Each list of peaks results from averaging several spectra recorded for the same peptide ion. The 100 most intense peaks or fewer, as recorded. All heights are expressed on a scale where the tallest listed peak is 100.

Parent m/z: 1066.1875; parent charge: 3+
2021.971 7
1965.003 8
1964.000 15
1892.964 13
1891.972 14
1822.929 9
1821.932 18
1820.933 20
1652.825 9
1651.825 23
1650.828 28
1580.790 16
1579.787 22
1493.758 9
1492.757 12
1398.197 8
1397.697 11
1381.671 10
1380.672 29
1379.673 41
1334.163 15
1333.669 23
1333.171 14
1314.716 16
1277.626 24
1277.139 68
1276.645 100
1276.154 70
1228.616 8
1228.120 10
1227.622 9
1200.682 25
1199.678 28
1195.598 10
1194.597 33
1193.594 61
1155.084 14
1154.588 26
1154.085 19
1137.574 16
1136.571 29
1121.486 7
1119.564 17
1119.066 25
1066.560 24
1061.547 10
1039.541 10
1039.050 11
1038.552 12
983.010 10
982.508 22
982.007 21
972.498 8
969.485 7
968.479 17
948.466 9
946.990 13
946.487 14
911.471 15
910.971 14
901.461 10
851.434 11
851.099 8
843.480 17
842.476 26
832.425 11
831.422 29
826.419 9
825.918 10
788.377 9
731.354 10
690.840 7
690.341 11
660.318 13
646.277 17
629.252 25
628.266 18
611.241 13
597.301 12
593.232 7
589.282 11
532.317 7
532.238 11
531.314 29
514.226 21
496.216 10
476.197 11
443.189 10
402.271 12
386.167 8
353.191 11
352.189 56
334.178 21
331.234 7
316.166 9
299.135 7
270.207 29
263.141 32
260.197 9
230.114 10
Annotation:
m/z 260.197: y2 +LK
m/z 331.234: y3 +A
m/z 402.271: y4 +A
m/z 531.314: y5 +E
m/z 831.422: y9
m/z 968.479: y10 +H
m/z 1136.571: y12 +PA
m/z 1193.594: y13 +G
m/z 597.301: y13^2
m/z 1379.673: y14 +W
m/z 690.341: y14^2
m/z 1492.757: y15 +L
m/z 1579.787: y16 +S
m/z 1650.828: y17 +A
m/z 825.918: y17^2
m/z 1820.933: y19 +GI
m/z 910.971: y19^2
m/z 1891.972: y20 +A
m/z 946.487: y20^2
m/z 982.007: y21^2 +A
m/z 1038.552: y22^2 +I
m/z 1154.085: y24^2 +AC(cam)
m/z 1227.622: y25^2 +F
m/z 1333.171: y27^2 +NP
m/z 230.114: b3 +TAG
m/z 532.238: b7
m/z 646.277: b8 +N
m/z 299.135: b4-18
m/z 386.167: b5-18
m/z 443.189: b6-18
m/z 514.226: b7-18
m/z 628.266: b8-18
m/z 629.252: b8-17
m/z 316.166: int PFA
m/z 476.197: int PFAC(cam)
m/z 589.282: int PFAC(cam)I
m/z 660.318: int PFAC(cam)IA
m/z 532.317: y5 13C
m/z 690.840: y14^2 13C
m/z 826.419: y17^2 13C
m/z 832.425: y9 13C
m/z 911.471: y19^2 13C
m/z 946.990: y20^2 13C
m/z 969.485: y10 13C
m/z 982.508: y21^2 13C
m/z 983.010: y21^2 13C2
m/z 1039.050: y22^2 13C
m/z 1039.541: y22^2 13C2
m/z 1137.574: y12 13C
m/z 1154.588: y24^2 13C
m/z 1155.084: y24^2 13C2
m/z 1194.597: y13 13C
m/z 1195.598: y13 13C2
m/z 1228.120: y25^2 13C
m/z 1228.616: y25^2 13C2
m/z 1333.669: y27^2 13C
m/z 1334.163: y27^2 13C2
m/z 1380.672: y14 13C
m/z 1381.671: y14 13C2
m/z 1493.758: y15 13C
m/z 1580.790: y16 13C
m/z 1651.825: y17 13C
m/z 1652.825: y17 13C2
m/z 1821.932: y19 13C
m/z 1822.929: y19 13C2
m/z 1892.964: y20 13C
Best hit: TAGSSGANPFAC(cam)IAAGIASLWGPAHGGAN(deam)EAALK
Estimated probability: 0.99
Modified residues: carbamidomethylation on C12 and deamidation on N29 | Theoretical neutral mass: 3195.5407 Da | Explained intensity: 58% | Backbone bonds with an ion: 21 of 33 | Source protein: Citrate synthase (gltA, P0ABH7) | Residues: 241-274 | Species: Escherichia coli

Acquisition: The sample was taken from Escherichia coli. Which fragmentation method? HCD.